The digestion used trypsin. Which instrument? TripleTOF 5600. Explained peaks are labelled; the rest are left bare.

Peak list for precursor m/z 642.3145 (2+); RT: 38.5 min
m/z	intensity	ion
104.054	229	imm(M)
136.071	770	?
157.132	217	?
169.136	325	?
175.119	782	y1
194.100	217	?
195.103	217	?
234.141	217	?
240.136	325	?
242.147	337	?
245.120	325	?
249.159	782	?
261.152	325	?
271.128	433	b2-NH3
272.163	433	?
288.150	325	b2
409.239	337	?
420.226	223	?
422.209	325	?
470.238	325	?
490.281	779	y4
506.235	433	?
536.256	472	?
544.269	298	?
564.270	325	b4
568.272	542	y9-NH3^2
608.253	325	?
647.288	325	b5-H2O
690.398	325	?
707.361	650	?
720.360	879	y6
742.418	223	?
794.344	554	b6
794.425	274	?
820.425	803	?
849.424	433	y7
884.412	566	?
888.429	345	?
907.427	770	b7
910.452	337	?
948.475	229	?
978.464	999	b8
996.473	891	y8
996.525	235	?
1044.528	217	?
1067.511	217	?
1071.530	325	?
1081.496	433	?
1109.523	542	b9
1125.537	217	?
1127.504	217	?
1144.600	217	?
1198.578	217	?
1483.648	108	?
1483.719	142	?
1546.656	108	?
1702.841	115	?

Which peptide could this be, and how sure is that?
* MRFETELAMR (prob. 99%)

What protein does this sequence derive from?
Keratin, type I cytoskeletal 47 kDa-like (LOC109084359, A0A9Q9ZTI9), residues 221 to 230; it is shared, with other genes numbering 4.